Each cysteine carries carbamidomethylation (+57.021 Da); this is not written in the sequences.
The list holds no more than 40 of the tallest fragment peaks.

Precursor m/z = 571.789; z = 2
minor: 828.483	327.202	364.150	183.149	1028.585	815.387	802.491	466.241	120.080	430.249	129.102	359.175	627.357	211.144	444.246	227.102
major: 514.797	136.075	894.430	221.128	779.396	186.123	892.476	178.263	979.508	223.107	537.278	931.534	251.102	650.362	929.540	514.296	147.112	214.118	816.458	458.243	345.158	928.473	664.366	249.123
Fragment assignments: y1 +K (147.112) | y5 (664.366) | y6 +D (779.396) | y7 +I (892.476) | y8 +S (979.508) | b2 +YS (251.102) | y1-H2O (129.102) | a2 (223.107) | imm F (120.080) | imm Y (136.075)
Peptide: YSIDQEFLK
Probability correct: 0.99
PTMs: none; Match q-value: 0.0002; Neutral mass: 1141.563 Da; Order taken from the database: Q5-L8
Looks chimeric with: TFDEIASGFR [z=2] - b2 (249.123) | b3 (364.150) | y4 (466.241) | y5 (537.278) | y6 (650.362) | y8 (894.430)

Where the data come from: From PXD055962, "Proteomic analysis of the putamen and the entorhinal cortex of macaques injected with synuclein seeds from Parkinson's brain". The sample: organism: Papio (baboon). The peptides come from proteins digested with trypsin. The peptide ions were fragmented by HCD; the mass spectrometer was Orbitrap Fusion Lumos.